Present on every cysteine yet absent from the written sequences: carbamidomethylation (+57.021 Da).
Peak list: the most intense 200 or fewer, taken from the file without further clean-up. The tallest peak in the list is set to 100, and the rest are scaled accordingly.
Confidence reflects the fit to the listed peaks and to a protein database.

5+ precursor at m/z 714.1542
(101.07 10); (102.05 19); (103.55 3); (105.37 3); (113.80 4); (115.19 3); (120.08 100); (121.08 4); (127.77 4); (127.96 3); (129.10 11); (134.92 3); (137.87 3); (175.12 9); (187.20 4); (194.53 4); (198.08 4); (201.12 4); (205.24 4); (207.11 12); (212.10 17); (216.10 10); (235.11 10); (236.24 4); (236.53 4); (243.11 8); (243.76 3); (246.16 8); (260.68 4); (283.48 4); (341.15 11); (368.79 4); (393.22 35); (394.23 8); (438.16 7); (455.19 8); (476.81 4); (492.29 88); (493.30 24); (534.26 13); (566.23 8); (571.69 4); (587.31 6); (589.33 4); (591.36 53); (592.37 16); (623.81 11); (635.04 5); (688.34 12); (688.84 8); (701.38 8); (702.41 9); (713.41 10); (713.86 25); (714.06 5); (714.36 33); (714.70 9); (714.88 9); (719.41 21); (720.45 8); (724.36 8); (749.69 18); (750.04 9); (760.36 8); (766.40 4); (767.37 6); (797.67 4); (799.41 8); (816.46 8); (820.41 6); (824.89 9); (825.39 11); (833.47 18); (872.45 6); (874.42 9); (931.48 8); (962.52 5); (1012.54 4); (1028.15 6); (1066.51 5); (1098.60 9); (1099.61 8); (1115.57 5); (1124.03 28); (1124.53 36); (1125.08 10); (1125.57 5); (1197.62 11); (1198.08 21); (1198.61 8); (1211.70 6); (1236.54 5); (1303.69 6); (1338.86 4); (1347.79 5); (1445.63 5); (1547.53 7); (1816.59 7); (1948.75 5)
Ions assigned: 175.12 y1 +R | 246.16 y2 +A | 393.22 y3 +F | 492.29 y4 +V | 591.36 y5 +V | 719.41 y6 +Q | 833.47 y7 +N | 962.52 y8 +E | 587.31 y10++ +PN | 235.11 b2 +FS | 623.81 b10++ | 767.37 b13++ +EAS | 874.42 b15++ +DV | 1124.03 b19++ | 749.69 b19+++ | 207.11 a2 | 198.08 int(SQ-H2O) | 212.10 int(PN) | 216.10 int(SQ) | 243.11 int(NQ) | 341.15 int(PNE) | 534.26 int(KEEF) | 101.07 imm Q | 102.05 imm E | 120.08 imm F | 121.08 imm F 13C | 394.23 y3 13C | 493.30 y4 13C | 592.37 y5 13C | 1124.53 b19++ 13C
Sequence: FSQM(+15.99)LHPIFEEASDVIKEEFPNENQVVFAR
Est. probability: 90%
Other candidates: none
Mods: oxidation on M4
Calculated monoisotopic mass: 3565.7188 Da
Precursor mass error: +4.4 ppm
Explained intensity: 56%
Backbone bonds with an ion: 14 of 29
Protein match: Endoplasmic reticulum resident protein 44 (ERP44, Q9BS26)
Protein positions: 60-89
Species: Homo sapiens
Order not fixed by the main ion series: F1-S2, Q3-E10, E11-S13, D14-V15, I16-E19, P21-N22

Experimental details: Species of origin: Homo sapiens. For digestion, trypsin was used. These are HCD spectra.